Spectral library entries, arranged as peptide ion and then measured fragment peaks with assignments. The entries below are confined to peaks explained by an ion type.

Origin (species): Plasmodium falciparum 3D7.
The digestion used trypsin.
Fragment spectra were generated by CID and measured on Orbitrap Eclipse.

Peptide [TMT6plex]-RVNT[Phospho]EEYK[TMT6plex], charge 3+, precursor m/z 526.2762
Peak: 230.170 / 9 = intact tag, Peak: 300.195 / 9 = b3 2+, Peak: 341.714 / 100 = b4-H3PO4 2+,
Peak: 376.276 / 42 = y1, Peak: 406.235 / 49 = b5-H3PO4 2+, Peak: 470.756 / 33 = b6-H3PO4 2+,
Peak: 519.745 / 30 = b6 2+, Peak: 520.277 / 7 = precursor-H2O 3+, Peak: 520.606 / 20 = precursor-NH3 3+,
Peak: 539.339 / 74 = y2, Peak: 582.356 / 9 = b3-NH3, Peak: 650.372 / 9 = y3-H2O,
Peak: 668.382 / 44 = y3, Peak: 779.414 / 8 = y4-H2O, Peak: 797.425 / 42 = y4
Estimated probability: 0.99